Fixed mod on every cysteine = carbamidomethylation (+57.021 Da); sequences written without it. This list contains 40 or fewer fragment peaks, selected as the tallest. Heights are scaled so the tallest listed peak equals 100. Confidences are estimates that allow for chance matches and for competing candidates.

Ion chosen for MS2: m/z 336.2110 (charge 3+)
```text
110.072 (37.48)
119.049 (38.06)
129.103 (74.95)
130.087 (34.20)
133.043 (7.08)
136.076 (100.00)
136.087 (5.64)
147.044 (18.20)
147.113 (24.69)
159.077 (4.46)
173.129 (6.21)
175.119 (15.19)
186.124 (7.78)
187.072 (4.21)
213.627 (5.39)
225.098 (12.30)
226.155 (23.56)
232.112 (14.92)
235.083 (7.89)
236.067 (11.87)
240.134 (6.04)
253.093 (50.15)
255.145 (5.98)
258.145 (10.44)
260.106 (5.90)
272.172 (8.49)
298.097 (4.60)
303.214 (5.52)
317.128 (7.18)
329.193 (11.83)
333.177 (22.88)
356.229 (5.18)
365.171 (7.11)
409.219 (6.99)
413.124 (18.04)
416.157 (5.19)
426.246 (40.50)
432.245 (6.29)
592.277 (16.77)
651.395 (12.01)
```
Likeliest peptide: AGKVPKPGPR
Match confidence: high
Other contenders: none
Formula: C45H79N15O11 | Intensity explained: 17% | Order not fixed by the main ion series: A1-V4, P5-K6
Identified fragments:
175.12	y1
213.63	y4 2+
240.13	b3-NH3
255.15	y2-NH3
272.17	y2
329.19	y3
356.23	b4
409.22	y4-NH3
426.25	y4
651.40	y6

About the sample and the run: Sample from Mus musculus. Conditions of this sample: strain: C57BL/6J; material: isolated lung alveolar type 2 cells; genotype: Sftpc I73T knock-in (I73T/CreERT). Proteins were digested with trypsin. Tandem mass spectra were obtained on Q Exactive HF by means of HCD fragmentation.